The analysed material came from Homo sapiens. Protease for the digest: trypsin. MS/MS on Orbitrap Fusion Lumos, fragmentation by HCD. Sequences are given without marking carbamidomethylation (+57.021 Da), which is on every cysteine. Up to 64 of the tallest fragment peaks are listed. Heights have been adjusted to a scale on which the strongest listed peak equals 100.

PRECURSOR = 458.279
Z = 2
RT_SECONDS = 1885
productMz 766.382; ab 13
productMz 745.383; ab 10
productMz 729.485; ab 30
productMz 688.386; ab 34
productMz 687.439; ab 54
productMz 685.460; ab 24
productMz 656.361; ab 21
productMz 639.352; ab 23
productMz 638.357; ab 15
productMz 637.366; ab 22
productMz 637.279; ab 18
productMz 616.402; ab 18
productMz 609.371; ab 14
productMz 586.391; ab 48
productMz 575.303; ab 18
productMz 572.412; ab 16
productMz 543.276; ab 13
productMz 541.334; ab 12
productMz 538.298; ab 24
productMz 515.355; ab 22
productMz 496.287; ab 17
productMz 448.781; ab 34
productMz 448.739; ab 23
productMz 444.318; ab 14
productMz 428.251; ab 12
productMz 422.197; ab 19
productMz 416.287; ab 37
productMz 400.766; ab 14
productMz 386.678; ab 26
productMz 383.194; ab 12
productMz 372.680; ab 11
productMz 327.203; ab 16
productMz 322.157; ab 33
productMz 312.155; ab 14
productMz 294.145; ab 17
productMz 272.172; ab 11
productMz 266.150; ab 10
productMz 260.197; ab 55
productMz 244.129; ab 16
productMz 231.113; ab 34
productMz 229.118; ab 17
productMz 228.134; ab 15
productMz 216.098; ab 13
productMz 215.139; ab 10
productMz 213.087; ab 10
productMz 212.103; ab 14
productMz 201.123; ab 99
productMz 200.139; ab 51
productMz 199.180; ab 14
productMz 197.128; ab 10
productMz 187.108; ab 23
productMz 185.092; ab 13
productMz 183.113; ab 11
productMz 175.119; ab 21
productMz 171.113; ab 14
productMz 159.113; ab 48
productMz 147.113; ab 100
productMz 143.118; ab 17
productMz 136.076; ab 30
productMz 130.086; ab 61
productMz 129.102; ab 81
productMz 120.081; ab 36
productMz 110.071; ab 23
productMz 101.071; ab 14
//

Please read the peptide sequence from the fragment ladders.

Since the precursor at m/z 458.279 has charge 2+, its neutral mass is 914.543 Da.

y-ion series, C-terminus onward, starting at 19.018 (water plus a proton):
y1 147.113: +128.095 = K
y2 260.197: +113.084 = L/I
y4 444.318: +184.121 = a gap, perhaps A + L/I
y5 572.412: +128.094 = K
y6 687.439: +115.027 = D
Intact peptide (MH+) less the final y ion: 228.11 = a gap, perhaps D + L/I, or E + V, or M + P

b ladder (N-terminus first), start = proton (1.007):
b2 229.118: +228.111 = a gap, perhaps D + L/I, or E + V, or M + P
b? 543.276: +314.158 = a gap, perhaps K + W
b? 656.361: +113.085 = L/I
From the last b ion up to MH+ less water: 241.18 = a gap, perhaps K + L/I

From b 543.276, y 444.318 and the neutral mass: 71.04 = A

What the steps support is [228.111]DKALLK; they leave the rest open. Leu and Ile weigh the same, so both are written L.

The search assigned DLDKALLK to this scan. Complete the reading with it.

- DL: calculated 228.111, observed 228.111
Peptide mass: 914.544 Da (calculated).

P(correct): 99%
Peak assignments:
ion	m/z
y1-H2O	129.102
y1-NH3	130.086
y1	147.113
a2	201.123
b2	229.118
y2	260.197
y7 2+	400.766
int(LDKA)	428.251
y4	444.318
b5	543.276
y5	572.412
b6-H2O	638.357
b6	656.361
y6	687.439